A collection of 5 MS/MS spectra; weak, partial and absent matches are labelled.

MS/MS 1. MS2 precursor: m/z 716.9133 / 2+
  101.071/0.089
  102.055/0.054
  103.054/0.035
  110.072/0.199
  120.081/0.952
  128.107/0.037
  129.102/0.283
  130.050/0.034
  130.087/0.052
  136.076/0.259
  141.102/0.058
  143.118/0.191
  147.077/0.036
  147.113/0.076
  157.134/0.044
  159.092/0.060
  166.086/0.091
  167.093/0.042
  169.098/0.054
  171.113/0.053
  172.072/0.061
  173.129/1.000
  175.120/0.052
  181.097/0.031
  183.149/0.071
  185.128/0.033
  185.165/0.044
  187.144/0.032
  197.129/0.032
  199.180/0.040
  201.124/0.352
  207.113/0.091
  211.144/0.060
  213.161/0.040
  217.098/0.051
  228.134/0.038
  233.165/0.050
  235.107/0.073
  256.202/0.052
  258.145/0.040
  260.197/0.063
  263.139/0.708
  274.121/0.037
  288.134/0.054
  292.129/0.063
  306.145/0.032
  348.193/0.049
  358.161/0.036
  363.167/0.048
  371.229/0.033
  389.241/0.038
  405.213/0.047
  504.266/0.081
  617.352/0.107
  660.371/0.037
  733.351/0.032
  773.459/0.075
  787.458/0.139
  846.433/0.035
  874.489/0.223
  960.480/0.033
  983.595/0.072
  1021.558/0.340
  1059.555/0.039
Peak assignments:
- 166.09: y1 +F
- 211.14: b2 +LP
- 660.37: b7
- 773.46: b8 +L
- 983.60: b10 +PI
- 183.15: a2
- 120.08: imm(F)
Rank 1: LPPGPTPLPIIGNF (tentative, 50%)
Measured neutral mass: 1431.812 Da

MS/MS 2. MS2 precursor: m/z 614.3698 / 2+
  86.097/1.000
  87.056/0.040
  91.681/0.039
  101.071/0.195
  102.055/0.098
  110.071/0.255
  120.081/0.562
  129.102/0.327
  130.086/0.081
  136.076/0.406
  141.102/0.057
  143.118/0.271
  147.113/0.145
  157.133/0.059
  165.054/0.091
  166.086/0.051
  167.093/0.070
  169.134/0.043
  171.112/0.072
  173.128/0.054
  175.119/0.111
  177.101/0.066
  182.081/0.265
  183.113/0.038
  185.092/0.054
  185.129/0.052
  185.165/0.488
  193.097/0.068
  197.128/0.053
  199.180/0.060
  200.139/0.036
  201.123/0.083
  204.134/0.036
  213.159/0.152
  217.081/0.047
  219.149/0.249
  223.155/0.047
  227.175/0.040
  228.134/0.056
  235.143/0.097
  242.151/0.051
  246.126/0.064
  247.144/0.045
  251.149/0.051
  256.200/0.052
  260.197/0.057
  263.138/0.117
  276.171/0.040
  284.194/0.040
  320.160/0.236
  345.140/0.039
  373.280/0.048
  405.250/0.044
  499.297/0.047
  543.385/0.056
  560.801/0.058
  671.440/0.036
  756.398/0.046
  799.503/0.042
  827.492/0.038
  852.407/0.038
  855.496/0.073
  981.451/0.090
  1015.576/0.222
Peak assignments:
- 147.11: y1 +K
- 260.20: y2 +L
- 373.28: y3 +L
- 543.39: y5 +GL
- 671.44: y6 +Q
- 799.50: y7 +Q
- 1015.58: y9 +SE
- 213.16: b2 +VL
- 129.10: y1-18
- 130.09: y1-17
- 185.17: a2
- 284.19: GLL internal
- 345.14: SEQ internal
- 86.10: imm(L/I)
- 101.07: imm(Q)
- 102.06: imm(E)
Rank 1: VLSEQQGLLLK (good, 90%)
Elemental formula: C55H98N14O17
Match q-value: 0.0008
Measured neutral mass: 1226.725 Da
Cleavage: one end was not made by the enzyme

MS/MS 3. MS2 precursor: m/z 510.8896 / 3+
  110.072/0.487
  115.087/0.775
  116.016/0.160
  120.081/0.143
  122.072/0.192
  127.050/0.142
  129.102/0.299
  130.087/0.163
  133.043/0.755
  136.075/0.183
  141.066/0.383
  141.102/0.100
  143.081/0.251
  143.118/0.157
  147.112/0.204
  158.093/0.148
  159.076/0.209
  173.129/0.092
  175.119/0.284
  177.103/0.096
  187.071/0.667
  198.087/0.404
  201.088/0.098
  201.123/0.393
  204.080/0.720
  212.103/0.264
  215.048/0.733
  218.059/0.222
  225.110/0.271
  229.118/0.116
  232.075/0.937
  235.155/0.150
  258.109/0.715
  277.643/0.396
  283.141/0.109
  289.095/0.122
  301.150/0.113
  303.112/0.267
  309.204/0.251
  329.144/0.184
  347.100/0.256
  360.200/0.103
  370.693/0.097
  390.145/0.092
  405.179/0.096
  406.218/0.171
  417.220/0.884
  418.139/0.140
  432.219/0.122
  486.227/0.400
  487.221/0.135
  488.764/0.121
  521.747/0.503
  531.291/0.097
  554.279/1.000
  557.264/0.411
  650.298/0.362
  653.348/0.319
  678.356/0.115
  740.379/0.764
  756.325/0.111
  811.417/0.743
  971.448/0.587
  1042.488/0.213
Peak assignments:
- 175.12: y1 +R
- 360.20: y3 +AN
- 417.22: y4 +G
- 554.28: y5 +H
- 277.64: y5^2
- 653.35: y6 +V
- 740.38: y7 +S
- 370.69: y7^2
- 811.42: y8 +A
- 971.45: y9 +C(cam)
- 486.23: y9^2
- 1042.49: y10 +A
- 521.75: y10^2
- 557.26: y11^2 +A
- 650.30: y13^2 +GE
- 232.08: b2 +AC(cam)
- 289.10: b3 +G
- 418.14: b4 +E
- 158.09: y1-17
- 204.08: a2
- 390.15: a4
- 115.09: AA-28 internal
- 141.07: AS-18 internal
- 143.08: AA internal
- 159.08: AS internal
- 187.07: GE internal
- 201.09: EA internal
- 218.06: C(cam)G internal
- 258.11: GEA internal
- 303.11: AAC(cam) internal
- 329.14: GEAA internal
- 347.10: C(cam)GE internal
- 110.07: imm(H)
- 133.04: imm(C(cam))
Rank 1: AC(cam)GEAAC(cam)ASVHGANR (firm, 99%)
Elemental formula: C58H95N23O22S2
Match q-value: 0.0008
Measured neutral mass: 1529.647 Da
Cleavage: one end was not made by the enzyme

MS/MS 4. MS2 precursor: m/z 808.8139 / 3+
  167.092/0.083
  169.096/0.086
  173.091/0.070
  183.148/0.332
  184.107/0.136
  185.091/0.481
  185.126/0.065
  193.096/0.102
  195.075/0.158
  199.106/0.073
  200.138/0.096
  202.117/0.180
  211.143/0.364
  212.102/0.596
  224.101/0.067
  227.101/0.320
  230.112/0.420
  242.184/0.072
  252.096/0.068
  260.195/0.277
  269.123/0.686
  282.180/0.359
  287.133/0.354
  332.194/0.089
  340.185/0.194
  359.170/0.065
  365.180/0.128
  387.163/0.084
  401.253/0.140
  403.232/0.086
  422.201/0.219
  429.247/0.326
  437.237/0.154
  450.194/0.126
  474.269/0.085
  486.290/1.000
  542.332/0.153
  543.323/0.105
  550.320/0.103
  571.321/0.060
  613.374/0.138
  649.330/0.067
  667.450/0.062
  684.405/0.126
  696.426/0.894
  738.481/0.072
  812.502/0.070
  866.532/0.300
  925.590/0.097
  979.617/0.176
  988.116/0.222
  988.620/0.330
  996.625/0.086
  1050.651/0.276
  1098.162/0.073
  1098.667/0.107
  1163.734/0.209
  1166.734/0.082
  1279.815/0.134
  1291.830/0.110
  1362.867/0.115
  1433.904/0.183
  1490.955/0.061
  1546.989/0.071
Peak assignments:
- 260.20: y2 +IK
- 486.29: y4 +PE
- 696.43: y6 +PL
- 866.53: y8 +GI
- 979.62: y9 +L
- 1050.65: y10 +A
- 1163.73: y11 +I
- 1291.83: y12 +K
- 1362.87: y13 +A
- 1433.90: y14 +A
- 1546.99: y15 +I
- 988.12: y19^2
- 1098.16: y21^2 +GY
- 230.11: b2 +(cam)-AT
- 287.13: b3 +G
- 450.19: b4 +Y
- 242.18: y2-18
- 212.10: b2-18
- 269.12: b3-18
- 202.12: a2
- 422.20: a4
- 183.15: PL-28 internal
- 185.13: LA internal
- 199.11: PE-28 internal
- 200.14: AK internal
- 211.14: PL internal
- 227.10: PE internal
- 282.18: PLA internal
- 332.19: LAF internal
- 340.19: LPE internal
- 403.23: AFIA internal
- 429.25: PLAF internal
- 437.24: PLPE internal
- 542.33: PLAFI internal
- 550.32: PLPEI internal
- 988.62: y19^2 13C
- 1098.67: y21^2 13C
Rank 1: (cam)-ATGYPLAFIAAKIALGIPLPEIK (fair, 75%)
Measured neutral mass: 2423.420 Da

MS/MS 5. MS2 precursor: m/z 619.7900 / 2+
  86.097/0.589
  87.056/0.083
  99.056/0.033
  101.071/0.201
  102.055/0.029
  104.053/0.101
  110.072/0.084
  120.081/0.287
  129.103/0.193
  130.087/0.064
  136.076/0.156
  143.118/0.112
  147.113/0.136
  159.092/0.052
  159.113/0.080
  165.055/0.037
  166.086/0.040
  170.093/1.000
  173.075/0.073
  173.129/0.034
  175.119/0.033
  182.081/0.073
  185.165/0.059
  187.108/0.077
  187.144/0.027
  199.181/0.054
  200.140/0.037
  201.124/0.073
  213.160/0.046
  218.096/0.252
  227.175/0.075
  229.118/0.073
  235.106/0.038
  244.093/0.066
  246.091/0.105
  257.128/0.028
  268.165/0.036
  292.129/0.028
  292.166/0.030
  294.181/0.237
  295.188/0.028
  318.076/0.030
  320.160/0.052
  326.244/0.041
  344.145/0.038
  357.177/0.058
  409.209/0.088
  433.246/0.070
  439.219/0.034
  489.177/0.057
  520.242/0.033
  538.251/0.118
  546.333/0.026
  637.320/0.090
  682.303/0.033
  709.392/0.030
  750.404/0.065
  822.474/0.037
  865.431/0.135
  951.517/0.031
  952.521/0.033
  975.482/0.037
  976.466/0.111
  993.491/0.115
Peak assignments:
- 147.11: y1 +K
- 294.18: y2 +F
- 409.21: y3 +D
- 538.25: y4 +E
- 637.32: y5 +V
- 750.40: y6 +L
- 865.43: y7 +D
- 993.49: y8 +Q
- 246.09: b2 +NM
- 489.18: b4 +QD
- 129.10: y1-18
- 130.09: y1-17
- 520.24: y4-18
- 975.48: y8-18
- 976.47: y8-17
- 87.06: a1
- 218.10: a2
- 185.17: LV-28 internal
- 201.12: DL-28 internal
- 213.16: LV internal
- 229.12: DL internal
- 244.09: QD internal
- 344.15: VED internal
- 357.18: QDL internal
- 86.10: imm(L/I)
- 101.07: imm(Q)
- 102.06: imm(E)
- 104.05: imm(M)
- 120.08: imm(F)
Rank 1: NMQDLVEDFK (fair, 75%) or (cam)-GMQDLVEDFK (speculative, 10%)
Different peptides fit this precursor.
Measured neutral mass: 1237.565 Da

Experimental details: Runs compare knockout and wild-type samples across two acquisition batches. The later batch pairs liver and lung samples from individual knockout and wild-type animals; the earlier batch splits samples into H and L groups. The digestion used trypsin. How were the ions fragmented? By HCD.